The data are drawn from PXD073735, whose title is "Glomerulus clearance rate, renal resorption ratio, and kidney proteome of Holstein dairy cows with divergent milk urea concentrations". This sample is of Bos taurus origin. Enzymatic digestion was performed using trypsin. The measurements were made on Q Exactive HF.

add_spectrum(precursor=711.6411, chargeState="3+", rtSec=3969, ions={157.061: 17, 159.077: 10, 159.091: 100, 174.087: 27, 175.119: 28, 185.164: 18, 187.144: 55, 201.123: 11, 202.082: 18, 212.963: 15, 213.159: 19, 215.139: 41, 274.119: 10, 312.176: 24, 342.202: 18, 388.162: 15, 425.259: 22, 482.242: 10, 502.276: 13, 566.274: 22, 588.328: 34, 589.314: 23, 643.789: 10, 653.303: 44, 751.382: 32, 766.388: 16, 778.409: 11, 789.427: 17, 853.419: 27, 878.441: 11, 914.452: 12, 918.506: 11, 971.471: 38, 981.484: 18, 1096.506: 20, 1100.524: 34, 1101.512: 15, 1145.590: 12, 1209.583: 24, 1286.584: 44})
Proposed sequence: NSWGTDWGEEGYYYLHR, probability 0.99
Calculated monoisotopic mass: 2131.9024 Da | Matched intensity: 48% | Backbone bonds with an ion: 11 of 16 | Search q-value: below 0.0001 | Protein's organism: Bos taurus | Observed mass: 2131.901 Da | Order taken from the database: N1-S2, G4-W7, G8-E9
Identified fragments: 175.119 [y1+], 312.176 [y2+], 425.259 [y3+], 588.328 [y4+], 751.382 [y5+], 914.452 [y6+], 971.471 [y7+], 1100.524 [y8+], 1286.584 [y10+], 643.789 [y10++], 202.082 [b2+], 388.162 [b3+], 174.087 [a2+], 159.077 [GT internal], 274.119 [SW internal], 159.091 [immonium W]
Likely co-fragmented peptide: TILDQSISPFM[+15.9949]R [z=2] - 215.139 [b2+], 566.274 [y4+], 653.303 [y5+], 766.388 [y6+], 853.419 [y7+], 981.484 [y8+], 1096.506 [y9+]